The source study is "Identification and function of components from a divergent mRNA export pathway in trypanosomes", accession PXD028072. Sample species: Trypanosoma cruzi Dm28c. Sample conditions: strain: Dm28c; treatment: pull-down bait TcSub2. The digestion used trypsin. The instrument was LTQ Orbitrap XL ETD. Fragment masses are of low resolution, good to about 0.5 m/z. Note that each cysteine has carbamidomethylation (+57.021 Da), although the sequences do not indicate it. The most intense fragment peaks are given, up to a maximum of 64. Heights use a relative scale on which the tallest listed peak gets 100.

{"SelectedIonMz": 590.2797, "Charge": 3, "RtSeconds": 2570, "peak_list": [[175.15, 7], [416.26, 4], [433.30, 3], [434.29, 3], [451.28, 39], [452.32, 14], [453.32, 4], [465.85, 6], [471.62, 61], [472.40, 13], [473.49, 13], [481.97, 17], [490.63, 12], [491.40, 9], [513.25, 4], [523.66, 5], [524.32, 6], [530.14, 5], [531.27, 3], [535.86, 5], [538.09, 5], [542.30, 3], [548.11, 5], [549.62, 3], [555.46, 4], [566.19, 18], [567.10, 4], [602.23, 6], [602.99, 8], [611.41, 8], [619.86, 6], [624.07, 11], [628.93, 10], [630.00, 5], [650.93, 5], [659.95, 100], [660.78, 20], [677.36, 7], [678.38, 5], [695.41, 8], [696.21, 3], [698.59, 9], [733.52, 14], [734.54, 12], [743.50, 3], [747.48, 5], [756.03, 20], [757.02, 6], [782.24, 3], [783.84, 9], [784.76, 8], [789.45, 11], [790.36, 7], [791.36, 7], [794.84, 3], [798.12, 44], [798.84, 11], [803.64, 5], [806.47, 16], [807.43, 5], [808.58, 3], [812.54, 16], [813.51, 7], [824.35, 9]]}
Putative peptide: GALDRFEREEDFER (secure)
Modified residues: none; Chemical formula: C75H113N23O27; Calculated mass: 1767.8176 Da; Error: -0.2 ppm; Intensity explained: 59%; Bonds covered: 10 of 13; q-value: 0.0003; Neutral mass: 1767.817 Da
Ion assignments: y(1) 175.15, y(3) 451.28, y(3) isotope 452.32, y(10)(3+) 471.62, b(8)(2+) 473.49, y(7)-H2O(2+) 481.97, y(7)(2+) 490.63, b(5) 513.25, y(8)(2+) 555.46, y(4) 566.19, y(4) isotope 567.10, y(9)(2+) 628.93, b(11)(2+) 659.95, y(5)-H2O 677.36, y(5) 695.41, y(5) isotope 696.21, b(12)(2+) 733.52, b(7) 789.45, b(7) isotope 790.36, b(13)(2+) 798.12, y(6)-H2O 806.47, y(6) 824.35